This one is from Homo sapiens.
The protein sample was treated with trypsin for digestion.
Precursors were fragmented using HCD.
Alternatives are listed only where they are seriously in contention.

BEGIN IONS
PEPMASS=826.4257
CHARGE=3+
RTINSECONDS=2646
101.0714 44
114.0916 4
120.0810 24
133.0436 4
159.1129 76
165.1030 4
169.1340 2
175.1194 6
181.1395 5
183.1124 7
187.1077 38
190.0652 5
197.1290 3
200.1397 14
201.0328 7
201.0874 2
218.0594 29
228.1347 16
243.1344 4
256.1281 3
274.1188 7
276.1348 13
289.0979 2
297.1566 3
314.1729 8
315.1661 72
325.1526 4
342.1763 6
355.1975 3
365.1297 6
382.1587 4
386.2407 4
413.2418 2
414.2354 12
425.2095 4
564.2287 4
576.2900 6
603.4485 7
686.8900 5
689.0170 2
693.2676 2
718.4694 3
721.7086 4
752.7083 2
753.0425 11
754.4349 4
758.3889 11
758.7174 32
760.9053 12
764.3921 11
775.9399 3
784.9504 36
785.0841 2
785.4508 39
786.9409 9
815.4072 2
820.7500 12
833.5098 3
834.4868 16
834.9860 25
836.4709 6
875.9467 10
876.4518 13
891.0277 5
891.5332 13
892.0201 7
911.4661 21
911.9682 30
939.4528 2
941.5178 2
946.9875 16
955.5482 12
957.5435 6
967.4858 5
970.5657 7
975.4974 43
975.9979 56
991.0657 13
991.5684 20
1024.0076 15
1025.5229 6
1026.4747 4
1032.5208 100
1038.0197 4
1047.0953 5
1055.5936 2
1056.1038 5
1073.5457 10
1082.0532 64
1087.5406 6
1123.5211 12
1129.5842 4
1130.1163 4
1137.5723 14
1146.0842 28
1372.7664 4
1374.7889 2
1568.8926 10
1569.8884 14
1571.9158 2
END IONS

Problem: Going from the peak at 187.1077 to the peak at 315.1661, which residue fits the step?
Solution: A difference of 128.0584 is observed; it matches glutamine (Q), residue mass 128.0586.

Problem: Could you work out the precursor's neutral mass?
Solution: M = (m/z − 1.00728) × 3 = 2476.255 Da.

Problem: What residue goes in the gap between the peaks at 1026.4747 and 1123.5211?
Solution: For a gap of 97.0464, the match is proline (P), with residue mass 97.0528.

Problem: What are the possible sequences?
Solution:
  SVQVNGAATELRKPSYAEIC(cam)QR	0.99

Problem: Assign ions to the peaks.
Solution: 175.1194 y1, 576.2900 y4, 1026.4747 y8, 1123.5211 y9, 760.9053 y12++, 875.9467 y14++, 911.4661 y15++, 946.9875 y16++, 975.4974 y17++, 1032.5208 y18++, 1082.0532 y19++, 721.7086 y19+++, 1146.0842 y20++, 764.3921 y20+++, 187.1077 b2, 315.1661 b3, 414.2354 b4, 1024.0076 y18-NH3++, 1073.5457 y19-NH3++, 1137.5723 y20-NH3++, 297.1566 b3-H2O, 159.1129 a2, 386.2407 a4, 820.7500 p-NH3+++, 200.1397 int(VQ-CO), 201.0874 int(AE), 228.1347 int(VQ), 243.1344 int(EL), 289.0979 int(C(cam)Q), 314.1729 int(AEI), 342.1763 int(QVN), 101.0714 immonium Q, 133.0436 immonium C(cam), 876.4518 y14++ isotope, 911.9682 y15++ isotope, 975.9979 y17++ isotope